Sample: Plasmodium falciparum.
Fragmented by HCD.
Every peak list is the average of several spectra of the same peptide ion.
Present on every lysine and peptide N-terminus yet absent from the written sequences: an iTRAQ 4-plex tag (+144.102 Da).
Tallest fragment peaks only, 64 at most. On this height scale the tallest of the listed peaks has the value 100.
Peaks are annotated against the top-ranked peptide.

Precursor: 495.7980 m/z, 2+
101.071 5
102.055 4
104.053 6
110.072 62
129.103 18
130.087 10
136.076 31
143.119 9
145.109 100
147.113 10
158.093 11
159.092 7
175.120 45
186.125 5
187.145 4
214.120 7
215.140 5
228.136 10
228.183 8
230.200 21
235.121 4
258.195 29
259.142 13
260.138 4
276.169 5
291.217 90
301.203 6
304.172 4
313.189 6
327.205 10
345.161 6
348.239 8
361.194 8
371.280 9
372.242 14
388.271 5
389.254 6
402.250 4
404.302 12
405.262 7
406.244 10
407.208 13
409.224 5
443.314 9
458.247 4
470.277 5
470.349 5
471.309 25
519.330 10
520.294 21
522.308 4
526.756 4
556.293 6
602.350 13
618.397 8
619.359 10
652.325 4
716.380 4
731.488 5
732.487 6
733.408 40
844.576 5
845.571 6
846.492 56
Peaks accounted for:
  175.120 y1 +R
  276.169 y2 +T
  389.254 y3 +L
  520.294 y4 +M
  619.359 y5 +V
  733.408 y6 +N
  258.195 b1 +L
  372.242 b2 +N
  471.309 b3 +V
  602.350 b4 +M
  158.093 y1-NH3
  259.142 y2-NH3
  716.380 y6-NH3
  230.200 a1
  443.314 a3
  345.161 internal-NVM
  458.247 internal-NVML
  104.053 M immonium
  145.109 whole tag
Potential peptides:
  LNVMLTR (near certain, 99%)
Modifications: only the fixed ones
Monoisotopic mass: 989.5814 Da
Share of listed intensity explained: 42%
Backbone bonds with an ion: 6 of 6